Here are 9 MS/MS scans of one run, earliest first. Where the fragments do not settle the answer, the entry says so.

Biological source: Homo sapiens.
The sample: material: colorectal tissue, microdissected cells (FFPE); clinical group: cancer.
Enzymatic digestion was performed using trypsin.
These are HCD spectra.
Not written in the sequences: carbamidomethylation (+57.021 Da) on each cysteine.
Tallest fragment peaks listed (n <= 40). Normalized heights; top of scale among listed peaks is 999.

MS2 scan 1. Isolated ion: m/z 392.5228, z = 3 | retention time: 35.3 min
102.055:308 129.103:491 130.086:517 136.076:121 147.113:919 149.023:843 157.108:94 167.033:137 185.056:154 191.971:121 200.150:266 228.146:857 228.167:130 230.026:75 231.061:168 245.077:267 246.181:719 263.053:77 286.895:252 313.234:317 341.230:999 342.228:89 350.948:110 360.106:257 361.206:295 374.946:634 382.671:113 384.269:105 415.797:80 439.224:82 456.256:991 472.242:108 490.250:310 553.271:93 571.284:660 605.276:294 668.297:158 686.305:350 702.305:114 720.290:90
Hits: {"RALDDDEDVK": "high"}
What each peak is:
mz,ion
147.113,y1
246.181,y2
361.206,y3
490.250,y4
605.276,y5
228.146,b2
341.230,b3
456.256,b4
571.284,b5
686.305,b6
129.103,y1-H2O
130.086,y1-NH3
472.242,y4-H2O
439.224,b4-NH3
553.271,b5-H2O
668.297,b6-H2O
200.150,a2
313.234,a3
231.061,internal-DD
245.077,internal-DE
360.106,internal-DDE
102.055,E immonium

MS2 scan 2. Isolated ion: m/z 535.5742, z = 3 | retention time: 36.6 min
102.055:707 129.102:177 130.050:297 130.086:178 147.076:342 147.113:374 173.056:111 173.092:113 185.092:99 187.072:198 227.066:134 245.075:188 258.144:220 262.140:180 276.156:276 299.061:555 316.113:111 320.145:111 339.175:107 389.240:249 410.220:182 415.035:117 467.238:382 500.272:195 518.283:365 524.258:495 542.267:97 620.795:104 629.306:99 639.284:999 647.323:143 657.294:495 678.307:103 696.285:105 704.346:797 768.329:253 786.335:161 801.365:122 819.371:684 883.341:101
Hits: {"EARAGGDEDGEELEK": "high"}
What each peak is:
mz,ion
147.113,y1
276.156,y2
389.240,y3
518.283,y4
647.323,y5
704.346,y6
819.371,y7
542.267,b6
657.294,b7
786.335,b8
129.102,y1-H2O
130.086,y1-NH3
258.144,y2-H2O
500.272,y4-H2O
629.306,y5-H2O
801.365,y7-H2O
339.175,b3-H2O
467.238,b5-H2O
524.258,b6-H2O
639.284,b7-H2O
320.145,b7-H2O++
768.329,b8-H2O
102.055,a1
173.092,a2
173.056,internal-GD
187.072,internal-GE
227.066,internal-DE-H2O
245.075,internal-DE
316.113,internal-GEE

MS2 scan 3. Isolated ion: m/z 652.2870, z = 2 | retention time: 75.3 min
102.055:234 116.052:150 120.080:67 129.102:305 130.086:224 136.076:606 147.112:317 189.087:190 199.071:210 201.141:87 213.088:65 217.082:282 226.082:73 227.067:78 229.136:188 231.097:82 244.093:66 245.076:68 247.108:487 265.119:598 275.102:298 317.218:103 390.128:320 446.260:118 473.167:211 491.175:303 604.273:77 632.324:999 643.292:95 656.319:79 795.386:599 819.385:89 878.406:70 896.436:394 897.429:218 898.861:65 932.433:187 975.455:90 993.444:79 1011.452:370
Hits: {"Q[Deamidated]YDTYGEEGLK": "high"}
What each peak is:
mz,ion
147.112,y1
317.218,y3
446.260,y4
632.324,y6
795.386,y7
896.436,y8
1011.452,y9
129.102,y1-H2O
130.086,y1-NH3
993.444,y9-H2O
275.102,b2-H2O
390.128,b3-H2O
491.175,b4-H2O
102.055,a1
265.119,a2
189.087,internal-DT-CO
199.071,internal-DT-H2O
217.082,internal-DT
136.076,Y immonium

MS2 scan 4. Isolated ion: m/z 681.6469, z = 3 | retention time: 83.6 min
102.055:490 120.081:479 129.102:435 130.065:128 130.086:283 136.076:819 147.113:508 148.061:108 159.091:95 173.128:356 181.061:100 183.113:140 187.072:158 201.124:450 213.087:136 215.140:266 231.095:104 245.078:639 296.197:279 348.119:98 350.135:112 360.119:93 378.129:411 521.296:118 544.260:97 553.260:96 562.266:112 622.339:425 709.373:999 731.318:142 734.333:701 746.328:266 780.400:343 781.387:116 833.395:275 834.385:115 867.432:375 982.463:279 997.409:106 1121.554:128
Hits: {"VTLTGDTEDEDSASTSSSLK": "fairly high"}
What each peak is:
mz,ion
147.113,y1
521.296,y5
622.339,y6
709.373,y7
780.400,y8
867.432,y9
982.463,y10
201.124,b2
129.102,y1-H2O
130.086,y1-NH3
183.113,b2-H2O
296.197,b3-H2O
173.128,a2
213.087,internal-TE-H2O
215.140,internal-TL
231.095,internal-TE
245.078,internal-ED
102.055,E immonium

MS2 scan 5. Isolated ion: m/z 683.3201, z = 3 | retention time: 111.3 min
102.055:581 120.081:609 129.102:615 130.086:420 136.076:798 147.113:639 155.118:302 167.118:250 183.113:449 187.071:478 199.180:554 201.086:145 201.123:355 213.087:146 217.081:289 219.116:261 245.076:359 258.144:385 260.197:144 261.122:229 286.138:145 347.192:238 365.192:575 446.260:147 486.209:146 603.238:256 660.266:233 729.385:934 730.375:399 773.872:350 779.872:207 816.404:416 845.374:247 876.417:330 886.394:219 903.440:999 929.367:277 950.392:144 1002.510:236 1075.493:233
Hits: {"[Acetyl]-EFQDAGEQVVSSPADVAEK": "fairly high"}
What each peak is:
mz,ion
147.113,y1
347.192,y3
446.260,y4
365.192,y7++
816.404,y8
903.440,y9
1002.510,y10
129.102,y1-H2O
130.086,y1-NH3
258.144,y2-H2O
929.367,b8-H2O
286.138,internal-ADV
102.055,E immonium
120.081,F immonium

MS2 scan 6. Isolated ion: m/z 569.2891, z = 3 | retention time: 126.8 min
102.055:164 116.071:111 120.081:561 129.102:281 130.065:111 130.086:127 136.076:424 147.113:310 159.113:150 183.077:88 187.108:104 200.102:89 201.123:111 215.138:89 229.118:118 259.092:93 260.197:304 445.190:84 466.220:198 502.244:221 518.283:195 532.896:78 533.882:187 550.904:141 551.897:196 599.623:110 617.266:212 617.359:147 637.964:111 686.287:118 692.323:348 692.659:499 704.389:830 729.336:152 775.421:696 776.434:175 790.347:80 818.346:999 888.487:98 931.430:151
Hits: {"DRMVN[Deamidated]SNLASVEELK": "fairly high"}
What each peak is:
mz,ion
147.113,y1
260.197,y2
518.283,y4
704.389,y6
775.421,y7
502.244,b4
617.266,b5
818.346,b7
931.430,b8
466.220,b8++
129.102,y1-H2O
130.086,y1-NH3
686.287,b6-H2O
790.347,a7
159.113,internal-SV-CO
187.108,internal-SV
201.123,internal-VE-CO
229.118,internal-VE
259.092,internal-EE
445.190,internal-SVEE
102.055,E immonium

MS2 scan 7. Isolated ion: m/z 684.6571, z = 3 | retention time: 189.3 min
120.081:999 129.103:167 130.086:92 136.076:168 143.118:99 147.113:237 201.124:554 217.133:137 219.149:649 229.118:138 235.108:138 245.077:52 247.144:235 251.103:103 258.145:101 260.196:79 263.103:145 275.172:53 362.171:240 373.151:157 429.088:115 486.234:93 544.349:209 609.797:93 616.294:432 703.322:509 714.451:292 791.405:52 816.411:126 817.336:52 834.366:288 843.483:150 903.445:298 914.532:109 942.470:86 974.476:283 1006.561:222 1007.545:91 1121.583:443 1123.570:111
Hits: {"EGFGLSENPFASLSPDEQK": "fairly high"}
What each peak is:
mz,ion
147.113,y1
275.172,y2
616.294,y5
703.322,y6
816.411,y7
903.445,y8
974.476,y9
609.797,y11++
834.366,b8
129.103,y1-H2O
130.086,y1-NH3
258.145,y2-NH3
373.151,b4-H2O
486.234,b5-H2O
817.336,b8-NH3
201.124,internal-LS
245.077,internal-DE
120.081,F immonium

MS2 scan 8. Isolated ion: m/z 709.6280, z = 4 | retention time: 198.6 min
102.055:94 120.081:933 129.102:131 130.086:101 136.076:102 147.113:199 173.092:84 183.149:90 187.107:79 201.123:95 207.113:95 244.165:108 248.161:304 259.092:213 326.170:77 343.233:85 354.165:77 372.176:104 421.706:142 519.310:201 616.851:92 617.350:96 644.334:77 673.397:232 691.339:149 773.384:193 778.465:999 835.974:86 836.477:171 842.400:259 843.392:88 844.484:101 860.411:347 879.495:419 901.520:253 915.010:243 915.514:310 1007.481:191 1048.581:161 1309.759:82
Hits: {"N[Deamidated]VRTATESFASDPILYRPVAVALDTK": "fairly high"}
What each peak is:
mz,ion
147.113,y1
248.161,y2
616.851,y11++
673.397,y12++
778.465,y14++
519.310,y14+++
835.974,y15++
879.495,y16++
915.010,y17++
644.334,b6
773.384,b7
860.411,b8
1007.481,b9
129.102,y1-H2O
130.086,y1-NH3
173.092,y3-H2O++
842.400,b8-H2O
843.392,b8-NH3
421.706,b8-H2O++
187.107,a2
326.170,internal-DPI
102.055,E immonium
120.081,F immonium
136.076,Y immonium
617.350,y11++ isotope
836.477,y15++ isotope
915.514,y17++ isotope

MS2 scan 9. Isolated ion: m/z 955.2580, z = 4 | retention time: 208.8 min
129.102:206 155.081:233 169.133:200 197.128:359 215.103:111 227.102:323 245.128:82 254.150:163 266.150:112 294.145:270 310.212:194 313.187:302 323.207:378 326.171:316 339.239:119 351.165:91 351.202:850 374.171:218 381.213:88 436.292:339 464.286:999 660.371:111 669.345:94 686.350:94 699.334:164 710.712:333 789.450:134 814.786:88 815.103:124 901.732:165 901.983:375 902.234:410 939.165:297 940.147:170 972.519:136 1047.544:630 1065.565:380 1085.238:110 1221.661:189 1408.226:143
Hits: {"[Acetyl]-ATPGPVIPEVPFEPSKPPVIEGLSPTVYRNPESFK": "low"}
What each peak is:
mz,ion
381.213,y3
669.345,y11++
1065.565,y19++
710.712,y19+++
1221.661,y22++
814.786,y22+++
1408.226,y25++
939.165,y25+++
1047.544,y28+++
1085.238,y29+++
901.732,y33++++
215.103,b2
129.102,y1-H2O
294.145,b3-H2O
351.165,b4-H2O
660.371,b7-H2O
254.150,internal-GPV
310.212,internal-PVI
313.187,internal-PSK
323.207,internal-KPP
326.171,internal-PEV
351.202,internal-PGPV
374.171,internal-PFE
464.286,internal-PGPVI
686.350,internal-PFEPSK
699.334,internal-PEVPFE
901.983,y33++++ isotope
902.234,y33++++ 2nd isotope